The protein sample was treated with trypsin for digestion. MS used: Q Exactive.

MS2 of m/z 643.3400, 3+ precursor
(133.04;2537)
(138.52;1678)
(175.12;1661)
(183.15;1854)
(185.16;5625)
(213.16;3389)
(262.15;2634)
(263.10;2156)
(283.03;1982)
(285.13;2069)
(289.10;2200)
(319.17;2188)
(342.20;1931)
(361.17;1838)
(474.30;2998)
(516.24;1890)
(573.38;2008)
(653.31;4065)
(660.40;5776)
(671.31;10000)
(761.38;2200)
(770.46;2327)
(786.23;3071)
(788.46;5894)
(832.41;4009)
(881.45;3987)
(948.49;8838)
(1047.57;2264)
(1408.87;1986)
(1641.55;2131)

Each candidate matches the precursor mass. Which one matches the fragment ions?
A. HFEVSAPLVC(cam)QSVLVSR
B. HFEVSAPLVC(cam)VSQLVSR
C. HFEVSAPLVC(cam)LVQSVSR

A, peptide HFEVSAPLVC(cam)QSVLVSR.

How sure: firm
Matched peaks:
671.31  b6
948.49  y8
788.46  y7
660.40  y6
653.31  b6-H2O
881.45  b8
474.30  y4
262.15  y2
133.04  imm(C(cam))
770.46  y7-H2O
1047.57  y9
289.10  internal C(cam)Q
285.13  b2
573.38  y5
175.12  y1
Looks chimeric with: LVELAEALESGR (2+), giving b2 213.16, y3 319.17, b3 342.20, y7 761.38, y8 832.41